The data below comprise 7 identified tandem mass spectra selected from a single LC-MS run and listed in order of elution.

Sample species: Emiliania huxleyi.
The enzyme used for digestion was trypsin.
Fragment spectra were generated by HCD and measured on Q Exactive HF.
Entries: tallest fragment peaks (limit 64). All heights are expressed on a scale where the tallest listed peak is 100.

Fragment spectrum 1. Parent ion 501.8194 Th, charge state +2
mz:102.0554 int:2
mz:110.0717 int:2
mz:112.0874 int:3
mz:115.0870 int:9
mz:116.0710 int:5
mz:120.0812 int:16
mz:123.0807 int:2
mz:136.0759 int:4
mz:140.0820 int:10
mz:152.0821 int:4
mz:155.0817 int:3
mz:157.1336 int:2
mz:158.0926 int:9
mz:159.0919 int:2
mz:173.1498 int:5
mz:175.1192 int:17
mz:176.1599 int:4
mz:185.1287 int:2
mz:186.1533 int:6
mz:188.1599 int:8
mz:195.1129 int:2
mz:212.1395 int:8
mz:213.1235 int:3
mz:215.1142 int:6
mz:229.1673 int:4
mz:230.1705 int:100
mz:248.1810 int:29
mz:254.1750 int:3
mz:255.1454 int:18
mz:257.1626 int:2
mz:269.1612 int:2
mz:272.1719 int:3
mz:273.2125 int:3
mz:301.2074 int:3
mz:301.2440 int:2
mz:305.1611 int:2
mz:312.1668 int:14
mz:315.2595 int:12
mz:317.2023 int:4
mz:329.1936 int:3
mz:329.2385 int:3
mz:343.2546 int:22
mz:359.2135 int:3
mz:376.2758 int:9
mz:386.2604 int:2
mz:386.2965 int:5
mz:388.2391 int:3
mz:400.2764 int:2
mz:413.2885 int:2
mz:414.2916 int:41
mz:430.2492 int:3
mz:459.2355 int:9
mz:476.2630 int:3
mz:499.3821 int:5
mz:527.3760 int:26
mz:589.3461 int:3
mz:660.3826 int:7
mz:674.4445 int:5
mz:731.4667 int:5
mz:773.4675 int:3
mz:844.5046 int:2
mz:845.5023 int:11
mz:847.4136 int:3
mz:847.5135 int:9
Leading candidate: (+229.16)-LAIFGPR (firm)
Peak labels: 230.1705 is tag ion | 414.2916 is b2 | 527.3760 is b3 | 343.2546 is b1 | 255.1454 is y2-NH3 | 175.1192 is y1 | 120.0812 is imm. F | 312.1668 is y3-NH3 | 315.2595 is a1 | 158.0926 is y1-NH3 | 459.2355 is y4-NH3 | 660.3826 is y6 | 386.2965 is a2 | 674.4445 is b4 | 731.4667 is b5 | 499.3821 is a3 | 589.3461 is y5 | 112.0874 is imm. R-NH3 | 476.2630 is y4 | 329.1936 is y3 | 155.0817 is GP internal | 272.1719 is y2 | 157.1336 is AI-CO internal | 185.1287 is AI internal

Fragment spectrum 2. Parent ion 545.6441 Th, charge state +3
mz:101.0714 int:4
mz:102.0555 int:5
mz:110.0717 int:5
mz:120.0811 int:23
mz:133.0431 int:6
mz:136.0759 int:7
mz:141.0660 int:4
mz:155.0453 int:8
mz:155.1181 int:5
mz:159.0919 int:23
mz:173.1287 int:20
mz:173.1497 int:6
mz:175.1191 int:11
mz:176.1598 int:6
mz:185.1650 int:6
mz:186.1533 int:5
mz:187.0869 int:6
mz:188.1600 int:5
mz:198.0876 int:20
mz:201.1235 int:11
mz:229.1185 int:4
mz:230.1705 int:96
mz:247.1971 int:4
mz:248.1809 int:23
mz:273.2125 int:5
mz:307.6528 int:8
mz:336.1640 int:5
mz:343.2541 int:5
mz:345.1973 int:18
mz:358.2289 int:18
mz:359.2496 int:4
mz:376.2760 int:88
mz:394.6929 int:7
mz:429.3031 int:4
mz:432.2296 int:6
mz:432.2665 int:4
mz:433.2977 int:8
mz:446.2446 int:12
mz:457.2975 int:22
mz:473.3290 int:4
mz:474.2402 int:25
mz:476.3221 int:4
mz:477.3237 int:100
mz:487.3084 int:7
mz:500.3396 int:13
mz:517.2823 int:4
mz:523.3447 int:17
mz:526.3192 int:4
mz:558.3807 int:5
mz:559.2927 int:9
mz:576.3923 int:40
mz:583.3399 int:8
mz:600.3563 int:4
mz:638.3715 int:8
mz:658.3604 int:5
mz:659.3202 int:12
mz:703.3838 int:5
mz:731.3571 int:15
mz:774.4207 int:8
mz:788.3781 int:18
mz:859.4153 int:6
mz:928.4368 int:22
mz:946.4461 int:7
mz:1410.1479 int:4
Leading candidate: (+229.16)-DEAWGASLVTK(+229.16) (firm)
Peak labels: 477.3237 is y2 | 230.1705 is tag ion | 376.2760 is y1 | 576.3923 is y3 | 474.2402 is b2 | 159.0919 is imm. W | 928.4368 is b7-H2O | 173.1287 is SL-CO internal | 788.3781 is b5 | 345.1973 is b1 | 731.3571 is b4 | 446.2446 is a2 | 201.1235 is SL internal | 946.4461 is b7 | 859.4153 is b6 | 558.3807 is y3-H2O | 102.0555 is imm. E | 517.2823 is a3 | 359.2496 is y1-NH3

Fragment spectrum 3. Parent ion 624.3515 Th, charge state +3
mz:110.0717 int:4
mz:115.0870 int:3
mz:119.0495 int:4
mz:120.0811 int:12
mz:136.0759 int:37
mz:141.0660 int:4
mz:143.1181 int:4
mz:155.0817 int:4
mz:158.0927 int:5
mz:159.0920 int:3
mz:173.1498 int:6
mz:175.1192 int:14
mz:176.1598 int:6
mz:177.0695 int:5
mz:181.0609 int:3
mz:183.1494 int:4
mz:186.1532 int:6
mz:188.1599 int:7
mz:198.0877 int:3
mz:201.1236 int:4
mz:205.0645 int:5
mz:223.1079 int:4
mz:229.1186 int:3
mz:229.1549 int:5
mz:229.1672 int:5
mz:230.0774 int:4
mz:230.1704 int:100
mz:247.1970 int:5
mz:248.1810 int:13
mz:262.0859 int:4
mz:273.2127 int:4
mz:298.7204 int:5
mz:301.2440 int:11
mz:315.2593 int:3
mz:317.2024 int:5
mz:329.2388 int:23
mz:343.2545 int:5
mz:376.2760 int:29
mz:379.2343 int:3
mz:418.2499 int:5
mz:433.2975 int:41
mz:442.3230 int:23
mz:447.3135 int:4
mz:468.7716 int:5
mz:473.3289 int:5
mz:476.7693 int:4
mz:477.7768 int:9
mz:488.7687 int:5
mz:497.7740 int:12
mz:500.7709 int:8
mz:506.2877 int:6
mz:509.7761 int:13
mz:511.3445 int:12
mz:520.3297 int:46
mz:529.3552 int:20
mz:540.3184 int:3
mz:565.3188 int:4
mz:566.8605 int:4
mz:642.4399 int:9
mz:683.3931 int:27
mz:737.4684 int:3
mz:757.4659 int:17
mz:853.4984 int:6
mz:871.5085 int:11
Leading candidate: (+229.16)-VLSLDNM(+15.99)GLYSGK(+229.16) (firm)
Peak labels: 230.1704 is tag ion | 520.3297 is y3 | 433.2975 is y2 | 136.0759 is imm. Y | 376.2760 is y1 | 683.3931 is y4 | 329.2388 is b1 | 442.3230 is b2 | 529.3552 is b3 | 757.4659 is b5 | 511.3445 is b3-H2O | 871.5085 is b6 | 301.2440 is a1 | 642.4399 is b4 | 500.7709 is y7++ | 853.4984 is y6 | 468.7716 is y7-CH4SO++ | 177.0695 is M(+15.99)G-CO internal | 205.0645 is M(+15.99)G internal | 418.2499 is y6-H2O++ | 262.0859 is NM(+15.99) internal | 230.0774 is DN internal | 201.1236 is LS internal | 229.1186 is LD internal

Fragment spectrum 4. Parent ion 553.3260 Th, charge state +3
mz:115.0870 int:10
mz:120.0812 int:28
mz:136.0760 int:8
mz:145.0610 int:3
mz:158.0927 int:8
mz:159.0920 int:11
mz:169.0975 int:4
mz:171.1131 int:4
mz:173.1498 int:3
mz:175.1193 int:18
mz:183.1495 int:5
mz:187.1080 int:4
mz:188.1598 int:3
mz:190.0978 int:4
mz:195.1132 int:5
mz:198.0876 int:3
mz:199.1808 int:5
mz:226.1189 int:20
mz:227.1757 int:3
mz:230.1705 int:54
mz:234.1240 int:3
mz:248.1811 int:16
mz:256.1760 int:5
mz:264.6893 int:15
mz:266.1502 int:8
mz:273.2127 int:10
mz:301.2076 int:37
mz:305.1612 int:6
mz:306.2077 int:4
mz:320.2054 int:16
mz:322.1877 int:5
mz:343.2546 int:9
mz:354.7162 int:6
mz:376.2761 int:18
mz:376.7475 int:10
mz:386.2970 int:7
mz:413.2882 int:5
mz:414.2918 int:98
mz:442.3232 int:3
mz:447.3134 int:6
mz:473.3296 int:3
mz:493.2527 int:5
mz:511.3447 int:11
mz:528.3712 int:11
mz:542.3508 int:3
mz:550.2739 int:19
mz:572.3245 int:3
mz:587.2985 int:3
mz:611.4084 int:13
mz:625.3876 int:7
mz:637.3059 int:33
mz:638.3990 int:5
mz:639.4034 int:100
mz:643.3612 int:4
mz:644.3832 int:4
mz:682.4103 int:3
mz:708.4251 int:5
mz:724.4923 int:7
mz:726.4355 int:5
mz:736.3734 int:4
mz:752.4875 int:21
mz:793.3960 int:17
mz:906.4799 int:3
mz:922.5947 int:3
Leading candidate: (+229.16)-ALPQLLGVSGGNFR (firm)
Peak labels: 639.4034 is b4 | 414.2918 is b2 | 230.1705 is tag ion | 301.2076 is b1 | 637.3059 is y6 | 120.0812 is imm. F | 752.4875 is b5 | 226.1189 is PQ internal | 550.2739 is y5 | 175.1193 is y1 | 793.3960 is y8 | 611.4084 is a4 | 511.3447 is b3 | 273.2127 is a1 | 158.0927 is y1-NH3 | 386.2970 is a2 | 724.4923 is a5 | 305.1612 is y2-NH3 | 199.1808 is LL-CO internal | 322.1877 is y2 | 493.2527 is y4 | 736.3734 is y7 | 171.1131 is LG internal | 169.0975 is VS-H2O internal | 187.1080 is VS internal | 906.4799 is y9 | 227.1757 is LL internal | 922.5947 is b7 | 145.0610 is SG internal

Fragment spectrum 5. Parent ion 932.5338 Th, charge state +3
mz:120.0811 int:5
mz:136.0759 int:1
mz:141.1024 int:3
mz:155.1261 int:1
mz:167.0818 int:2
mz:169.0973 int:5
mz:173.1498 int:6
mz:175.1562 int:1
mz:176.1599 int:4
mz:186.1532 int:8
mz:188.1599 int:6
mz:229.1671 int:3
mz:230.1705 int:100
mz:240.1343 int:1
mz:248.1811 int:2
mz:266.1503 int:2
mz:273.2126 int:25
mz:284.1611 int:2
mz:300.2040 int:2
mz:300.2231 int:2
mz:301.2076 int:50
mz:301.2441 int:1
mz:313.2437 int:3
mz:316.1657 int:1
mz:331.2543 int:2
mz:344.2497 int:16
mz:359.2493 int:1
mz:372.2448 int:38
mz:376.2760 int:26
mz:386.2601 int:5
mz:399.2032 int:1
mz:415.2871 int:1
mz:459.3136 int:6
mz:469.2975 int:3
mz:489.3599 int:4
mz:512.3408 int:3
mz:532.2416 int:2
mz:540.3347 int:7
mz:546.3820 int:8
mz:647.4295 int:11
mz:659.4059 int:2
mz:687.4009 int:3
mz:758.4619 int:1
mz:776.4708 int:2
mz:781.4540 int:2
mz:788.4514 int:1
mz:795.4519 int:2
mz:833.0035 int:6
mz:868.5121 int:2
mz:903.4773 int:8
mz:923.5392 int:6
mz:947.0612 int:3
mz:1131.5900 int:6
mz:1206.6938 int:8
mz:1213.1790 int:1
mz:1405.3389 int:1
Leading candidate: (+229.16)-AAPAFTDLDTK(+229.16)PSVFETGIK(+229.16) (firm)
Peak labels: 230.1705 is tag ion | 301.2076 is b1 | 372.2448 is b2 | 376.2760 is y1 | 273.2126 is a1 | 344.2497 is a2 | 647.4295 is y4 | 546.3820 is y3 | 903.4773 is b7 | 1206.6938 is y9 | 540.3347 is b4 | 1131.5900 is b9 | 833.0035 is y11++ | 923.5392 is y6 | 459.3136 is TK(+229.16) internal | 169.0973 is AP internal | 120.0811 is imm. F | 489.3599 is y2 | 512.3408 is a4 | 141.1024 is AP-CO internal | 687.4009 is b5 | 469.2975 is b3 | 947.0612 is y13++ | 776.4708 is y5 | 659.4059 is a5 | 532.2416 is PAFTD internal | 795.4519 is b11++ | 266.1503 is PSV-H2O internal | 284.1611 is PSV internal | 758.4619 is y5-H2O | 240.1343 is APA internal | 359.2493 is y1-NH3 | 788.4514 is b6 | 316.1657 is PAF internal

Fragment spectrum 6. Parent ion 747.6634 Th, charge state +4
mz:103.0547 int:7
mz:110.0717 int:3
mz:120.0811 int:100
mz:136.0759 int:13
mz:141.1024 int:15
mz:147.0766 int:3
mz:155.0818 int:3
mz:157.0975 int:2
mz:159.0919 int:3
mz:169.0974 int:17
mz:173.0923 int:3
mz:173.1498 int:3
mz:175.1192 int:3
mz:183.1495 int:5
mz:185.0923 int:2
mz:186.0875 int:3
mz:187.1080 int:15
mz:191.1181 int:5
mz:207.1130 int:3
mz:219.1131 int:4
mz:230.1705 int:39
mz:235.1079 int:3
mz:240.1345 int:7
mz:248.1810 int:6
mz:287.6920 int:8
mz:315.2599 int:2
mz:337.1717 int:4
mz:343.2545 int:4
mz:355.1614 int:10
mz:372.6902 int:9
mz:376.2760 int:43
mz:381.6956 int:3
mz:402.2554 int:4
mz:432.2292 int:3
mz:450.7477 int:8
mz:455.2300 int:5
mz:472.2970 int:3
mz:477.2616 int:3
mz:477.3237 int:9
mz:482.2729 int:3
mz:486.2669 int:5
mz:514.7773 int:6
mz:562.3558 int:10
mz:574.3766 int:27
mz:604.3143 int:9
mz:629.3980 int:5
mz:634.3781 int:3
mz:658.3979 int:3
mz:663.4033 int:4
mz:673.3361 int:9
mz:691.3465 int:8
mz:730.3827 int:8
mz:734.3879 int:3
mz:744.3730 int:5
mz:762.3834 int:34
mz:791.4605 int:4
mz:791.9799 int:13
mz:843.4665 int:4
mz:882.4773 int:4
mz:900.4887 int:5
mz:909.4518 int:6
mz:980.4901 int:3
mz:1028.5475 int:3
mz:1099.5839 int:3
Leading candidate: (+229.16)-TASDSAFAAPAADPIDRPIGFLPTK(+229.16) (good)
Peak labels: 120.0811 is imm. F | 376.2760 is y1 | 230.1705 is tag ion | 762.3834 is b6 | 574.3766 is y3 | 169.0974 is AP internal | 141.1024 is AP-CO internal | 791.9799 is y12++ | 355.1614 is PAAD internal | 673.3361 is b5-H2O | 604.3143 is b4 | 477.3237 is y2 | 691.3465 is b5 | 287.6920 is y3++ | 240.1345 is AAP internal | 909.4518 is b7 | 629.3980 is y9++ | 744.3730 is b6-H2O | 191.1181 is AF-CO internal | 219.1131 is AF internal | 402.2554 is b2 | 980.4901 is b8 | 734.3879 is a6 | 482.2729 is PIDR internal

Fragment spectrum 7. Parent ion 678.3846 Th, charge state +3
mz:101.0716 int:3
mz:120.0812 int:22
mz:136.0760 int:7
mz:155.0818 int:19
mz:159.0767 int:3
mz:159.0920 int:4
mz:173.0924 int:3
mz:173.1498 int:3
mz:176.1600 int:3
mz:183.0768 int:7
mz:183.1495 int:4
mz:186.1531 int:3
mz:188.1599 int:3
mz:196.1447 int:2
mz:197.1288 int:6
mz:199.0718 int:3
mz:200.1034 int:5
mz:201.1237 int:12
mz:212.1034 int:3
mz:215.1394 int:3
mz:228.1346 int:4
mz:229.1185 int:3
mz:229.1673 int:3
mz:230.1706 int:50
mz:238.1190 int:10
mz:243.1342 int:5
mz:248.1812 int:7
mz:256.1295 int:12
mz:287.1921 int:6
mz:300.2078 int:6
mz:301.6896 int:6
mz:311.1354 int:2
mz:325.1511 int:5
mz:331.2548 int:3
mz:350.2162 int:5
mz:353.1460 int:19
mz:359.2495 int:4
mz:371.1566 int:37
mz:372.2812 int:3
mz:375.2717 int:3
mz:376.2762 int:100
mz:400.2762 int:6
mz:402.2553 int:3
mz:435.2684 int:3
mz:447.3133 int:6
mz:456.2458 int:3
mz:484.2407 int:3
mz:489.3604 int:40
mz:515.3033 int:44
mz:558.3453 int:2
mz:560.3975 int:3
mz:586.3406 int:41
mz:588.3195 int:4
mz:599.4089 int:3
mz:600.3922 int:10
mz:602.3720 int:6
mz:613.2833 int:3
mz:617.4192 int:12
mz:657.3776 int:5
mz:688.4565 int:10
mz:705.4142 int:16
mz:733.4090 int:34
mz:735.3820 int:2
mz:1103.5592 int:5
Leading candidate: (+229.16)-GLDAFPGTDLEAQLK(+229.16) (firm)
Peak labels: 376.2762 is y1 | 230.1706 is tag ion | 515.3033 is b3 | 586.3406 is b4 | 489.3604 is y2 | 371.1566 is PGTD internal | 733.4090 is b5 | 120.0812 is imm. F | 155.0818 is PG internal | 705.4142 is a5 | 617.4192 is y3 | 201.1237 is LD-CO internal | 256.1295 is PGT internal | 238.1190 is PGT-H2O internal | 600.3922 is y3-NH3 | 688.4565 is y4 | 400.2762 is b2 | 287.1921 is b1 | 243.1342 is LE internal | 200.1034 is AQ internal | 1103.5592 is b9 | 359.2495 is y1-NH3 | 372.2812 is a2 | 599.4089 is y3-H2O | 215.1394 is LE-CO internal | 484.2407 is PGTDL internal | 229.1185 is LD internal | 613.2833 is PGTDLE internal | 159.0767 is GT internal | 101.0716 is imm. Q | 558.3453 is a4